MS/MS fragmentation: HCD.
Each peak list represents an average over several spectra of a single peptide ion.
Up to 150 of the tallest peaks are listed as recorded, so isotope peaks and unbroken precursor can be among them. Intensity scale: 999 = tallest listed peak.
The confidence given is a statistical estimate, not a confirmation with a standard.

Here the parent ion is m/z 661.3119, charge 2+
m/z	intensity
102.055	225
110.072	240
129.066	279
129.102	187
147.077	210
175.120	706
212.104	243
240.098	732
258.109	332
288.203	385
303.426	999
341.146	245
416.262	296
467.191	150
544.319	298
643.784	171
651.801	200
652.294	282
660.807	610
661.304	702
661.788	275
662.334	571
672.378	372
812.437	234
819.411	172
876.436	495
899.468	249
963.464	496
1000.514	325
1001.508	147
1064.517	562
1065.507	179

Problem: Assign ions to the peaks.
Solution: 102.055 = a1, 175.120 = y1, 240.098 = b2-H2O, 258.109 = b2, 288.203 = y2, 341.146 = b3-H2O, 416.262 = y3, 544.319 = y4, 661.304 = precursor++, 672.378 = y5, 812.437 = y7-CH4SO, 819.411 = y6, 876.436 = y7, 899.468 = y8-CH4SO, 963.464 = y8, 1000.514 = y9-CH4SO, 1001.508 = y9-CH4SO isotope, 1064.517 = y9, 1065.507 = y9 isotope

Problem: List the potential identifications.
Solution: EQTSGM(+15.99)QQQIR [confident, 99%]